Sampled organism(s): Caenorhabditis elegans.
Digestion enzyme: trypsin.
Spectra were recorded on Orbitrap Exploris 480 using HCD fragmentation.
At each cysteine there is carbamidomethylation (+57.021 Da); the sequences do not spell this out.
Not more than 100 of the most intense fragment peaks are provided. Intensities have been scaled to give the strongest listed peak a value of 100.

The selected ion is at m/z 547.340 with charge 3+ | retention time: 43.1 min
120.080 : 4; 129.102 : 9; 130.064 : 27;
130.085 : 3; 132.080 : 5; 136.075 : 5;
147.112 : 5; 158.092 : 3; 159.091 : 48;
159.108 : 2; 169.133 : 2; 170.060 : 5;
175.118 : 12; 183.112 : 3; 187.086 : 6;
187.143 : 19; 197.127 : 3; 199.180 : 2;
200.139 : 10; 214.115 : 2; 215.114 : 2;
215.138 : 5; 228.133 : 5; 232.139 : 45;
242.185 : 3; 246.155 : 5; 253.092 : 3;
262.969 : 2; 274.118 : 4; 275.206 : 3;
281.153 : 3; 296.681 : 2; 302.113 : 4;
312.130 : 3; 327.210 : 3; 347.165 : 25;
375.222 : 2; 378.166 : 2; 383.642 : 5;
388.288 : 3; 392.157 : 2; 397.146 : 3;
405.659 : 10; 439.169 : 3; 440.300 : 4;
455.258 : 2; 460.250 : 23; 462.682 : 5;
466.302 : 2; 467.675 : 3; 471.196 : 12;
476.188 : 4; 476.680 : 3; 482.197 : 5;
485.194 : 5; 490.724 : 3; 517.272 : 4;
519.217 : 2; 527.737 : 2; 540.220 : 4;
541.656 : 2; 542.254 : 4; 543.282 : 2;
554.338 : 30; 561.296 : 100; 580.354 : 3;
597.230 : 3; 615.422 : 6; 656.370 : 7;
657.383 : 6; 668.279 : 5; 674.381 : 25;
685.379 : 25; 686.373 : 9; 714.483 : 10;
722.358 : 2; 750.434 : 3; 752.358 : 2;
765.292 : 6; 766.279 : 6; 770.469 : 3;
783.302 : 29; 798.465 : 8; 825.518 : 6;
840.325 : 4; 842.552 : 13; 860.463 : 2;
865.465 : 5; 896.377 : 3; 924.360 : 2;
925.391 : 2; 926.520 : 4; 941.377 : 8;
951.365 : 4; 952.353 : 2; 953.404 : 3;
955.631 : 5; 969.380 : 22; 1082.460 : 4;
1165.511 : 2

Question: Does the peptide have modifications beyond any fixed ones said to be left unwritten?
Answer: No, nothing to report.

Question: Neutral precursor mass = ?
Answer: The m/z less the proton mass (1.00728), all multiplied by 3, is 1638.998 Da.

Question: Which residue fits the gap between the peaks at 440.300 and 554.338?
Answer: The separation is 114.038, consistent with asparagine (N) at residue mass 114.043.

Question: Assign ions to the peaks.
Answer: 554.34: b5, 685.38: b6, 842.55: y7, 714.48: y6, 129.10: y1-18, 798.47: b7, 615.42: y5, 825.52: y7-17, 657.38: a6, 147.11: y1, 955.63: y8, 926.52: b8, 440.30: b4, 327.21: b3, 275.21: y2, 130.09: y1-17, 388.29: y3, 770.47: a7, 455.26: b8-17^2, 541.66: parent-17^3

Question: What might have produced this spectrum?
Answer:
- RAVINMLQVNILKK | near certain

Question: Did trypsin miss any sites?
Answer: 2; cleavage was missed after R1 and K13.

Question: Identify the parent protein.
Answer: Vitellogenin-6 (vit-6, P18948), residues 150 to 163.

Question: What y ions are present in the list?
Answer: y1, y2, y3, y5, y6, y7 and y8.

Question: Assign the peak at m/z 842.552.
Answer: Ion: y7. m/z: 842.552. Corresponds to the last 7 residues (QVNILKK), charge 1+.